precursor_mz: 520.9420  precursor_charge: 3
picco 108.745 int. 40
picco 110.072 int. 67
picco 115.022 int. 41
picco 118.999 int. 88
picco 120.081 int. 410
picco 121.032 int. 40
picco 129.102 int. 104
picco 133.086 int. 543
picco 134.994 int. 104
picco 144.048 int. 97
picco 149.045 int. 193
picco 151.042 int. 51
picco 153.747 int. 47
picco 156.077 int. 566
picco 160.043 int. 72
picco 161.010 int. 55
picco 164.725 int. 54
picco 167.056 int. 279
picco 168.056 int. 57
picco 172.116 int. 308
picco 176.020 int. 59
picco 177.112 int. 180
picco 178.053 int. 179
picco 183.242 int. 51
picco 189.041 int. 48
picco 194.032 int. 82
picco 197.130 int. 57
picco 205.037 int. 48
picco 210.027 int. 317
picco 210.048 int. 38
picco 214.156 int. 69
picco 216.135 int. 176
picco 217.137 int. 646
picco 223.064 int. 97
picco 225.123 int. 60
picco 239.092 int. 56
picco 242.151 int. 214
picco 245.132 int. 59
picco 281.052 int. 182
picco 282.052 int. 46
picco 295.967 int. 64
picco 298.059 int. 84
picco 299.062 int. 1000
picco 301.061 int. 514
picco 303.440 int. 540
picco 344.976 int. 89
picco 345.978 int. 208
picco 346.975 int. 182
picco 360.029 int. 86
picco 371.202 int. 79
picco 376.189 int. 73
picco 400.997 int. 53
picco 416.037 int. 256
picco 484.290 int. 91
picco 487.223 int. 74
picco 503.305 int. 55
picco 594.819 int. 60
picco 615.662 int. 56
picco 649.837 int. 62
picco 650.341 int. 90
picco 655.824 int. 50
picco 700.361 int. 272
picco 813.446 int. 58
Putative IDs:
* MLQLDFLSELSKH | 99%
Molecular formula: C70H113N17O21S
Cleavages seen: 7 of 12
Precursor neutral mass: 1559.804 Da
Order not fixed by the main ion series: M1-L2, L4-F6, S8-E9, S11-K12
Assignments:
picco 108.745 int. 40 n/a
picco 110.072 int. 67 imm(H)
picco 115.022 int. 41 n/a
picco 118.999 int. 88 n/a
picco 120.081 int. 410 imm(F)
picco 121.032 int. 40 n/a
picco 129.102 int. 104 n/a
picco 133.086 int. 543 n/a
picco 134.994 int. 104 n/a
picco 144.048 int. 97 n/a
picco 149.045 int. 193 n/a
picco 151.042 int. 51 n/a
picco 153.747 int. 47 n/a
picco 156.077 int. 566 y1
picco 160.043 int. 72 n/a
picco 161.010 int. 55 n/a
picco 164.725 int. 54 n/a
picco 167.056 int. 279 n/a
picco 168.056 int. 57 n/a
picco 172.116 int. 308 n/a
picco 176.020 int. 59 n/a
picco 177.112 int. 180 n/a
picco 178.053 int. 179 n/a
picco 183.242 int. 51 n/a
picco 189.041 int. 48 n/a
picco 194.032 int. 82 n/a
picco 197.130 int. 57 n/a
picco 205.037 int. 48 n/a
picco 210.027 int. 317 n/a
picco 210.048 int. 38 n/a
picco 214.156 int. 69 n/a
picco 216.135 int. 176 n/a
picco 217.137 int. 646 a2
picco 223.064 int. 97 n/a
picco 225.123 int. 60 n/a
picco 239.092 int. 56 n/a
picco 242.151 int. 214 n/a
picco 245.132 int. 59 b2
picco 281.052 int. 182 n/a
picco 282.052 int. 46 n/a
picco 295.967 int. 64 n/a
picco 298.059 int. 84 n/a
picco 299.062 int. 1000 n/a
picco 301.061 int. 514 n/a
picco 303.440 int. 540 n/a
picco 344.976 int. 89 n/a
picco 345.978 int. 208 n/a
picco 346.975 int. 182 n/a
picco 360.029 int. 86 n/a
picco 371.202 int. 79 y3
picco 376.189 int. 73 internal LDF
picco 400.997 int. 53 n/a
picco 416.037 int. 256 n/a
picco 484.290 int. 91 y4
picco 487.223 int. 74 n/a
picco 503.305 int. 55 n/a
picco 594.819 int. 60 y10(2+)
picco 615.662 int. 56 n/a
picco 649.837 int. 62 y11-H2O(2+)
picco 650.341 int. 90 y11-NH3(2+)
picco 655.824 int. 50 n/a
picco 700.361 int. 272 y6
picco 813.446 int. 58 y7

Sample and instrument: The biological source of the sample is Drosophila virilis. The study asks how the dosage compensation complex selects X-chromosome binding sites in Drosophila virilis compared with D. melanogaster. FLAG-tagged virilis MSL2 was affinity-purified and its interacting proteins identified by label-free mass spectrometry against FLAG-only control pull-downs, with 4 biological replicates each. Sample conditions: treatment: FLAG pull-down of MSL2vir-FLAG; extract: anti-FLAG affinity purification, on-bead tryptic digest. The enzyme used for digestion was trypsin. The mass spectrometer used was Q Exactive HF, with HCD as the fragmentation method.